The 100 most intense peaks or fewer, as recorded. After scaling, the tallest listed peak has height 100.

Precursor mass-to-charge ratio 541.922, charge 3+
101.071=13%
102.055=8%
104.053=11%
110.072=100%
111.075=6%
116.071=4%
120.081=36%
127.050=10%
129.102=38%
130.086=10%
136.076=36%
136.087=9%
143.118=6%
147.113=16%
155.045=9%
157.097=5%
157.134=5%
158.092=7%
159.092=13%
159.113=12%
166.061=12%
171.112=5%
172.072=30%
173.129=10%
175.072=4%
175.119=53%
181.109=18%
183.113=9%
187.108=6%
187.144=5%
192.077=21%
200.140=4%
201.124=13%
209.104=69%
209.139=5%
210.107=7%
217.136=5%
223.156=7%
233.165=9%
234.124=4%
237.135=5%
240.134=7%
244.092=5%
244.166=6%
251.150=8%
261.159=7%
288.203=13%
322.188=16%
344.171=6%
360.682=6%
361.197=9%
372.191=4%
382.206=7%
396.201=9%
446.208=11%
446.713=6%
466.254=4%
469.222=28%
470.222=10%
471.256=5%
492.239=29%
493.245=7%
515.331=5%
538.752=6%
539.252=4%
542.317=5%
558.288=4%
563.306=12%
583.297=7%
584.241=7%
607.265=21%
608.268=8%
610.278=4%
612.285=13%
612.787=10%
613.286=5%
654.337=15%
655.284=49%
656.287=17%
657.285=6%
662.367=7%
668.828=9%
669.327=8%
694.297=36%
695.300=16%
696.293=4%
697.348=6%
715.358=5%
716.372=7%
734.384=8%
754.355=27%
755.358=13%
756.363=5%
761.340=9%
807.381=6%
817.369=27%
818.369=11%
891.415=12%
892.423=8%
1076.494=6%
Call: KNEVSSGDLSDMWR
Confidence in the match: firm
Modified residues: none
Molecular formula: C67H106N20O25S
Calculated monoisotopic mass: 1622.7359 Da
Order not shown by the fragments: K1-E3, S6-D8
Peak labels:
- Imm-E, 102.055
- Imm-M, 104.053
- y1-NH3, 158.092
- Imm-W, 159.092
- y1, 175.119
- y2-NH3, 344.171
- y2, 361.197
- b3, 372.191
- b4, 471.256
- y3, 492.239
- y3 M+1, 493.245
- b5, 558.288
- y4, 607.265
- y4 M+1, 608.268
- y5, 694.297
- y5 M+1, 695.300
- y6, 807.381
- b8, 817.369
- b8 M+1, 818.369

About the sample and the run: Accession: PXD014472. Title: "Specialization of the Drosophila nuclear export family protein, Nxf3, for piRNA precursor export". The sample derives from Drosophila melanogaster. The study asks how piRNA precursors from dual-strand clusters in Drosophila ovaries are exported from the nucleus, and identifies Bootlegger and Nxf3 as required factors. Nxf3 was immunoprecipitated from wild-type ovaries and its co-purifying proteins were identified by mass spectrometry. Sample details: strain: w1118; material: ovary; genotype: wild type (control); time: 3-5 days old; treatment: Nxf3 immunoprecipitation; extract: anti-Nxf3 immunoprecipitate, on-bead trypsin digest. The protease used was trypsin. The mass spectrometer used was Q Exactive HF, with HCD as the fragmentation method.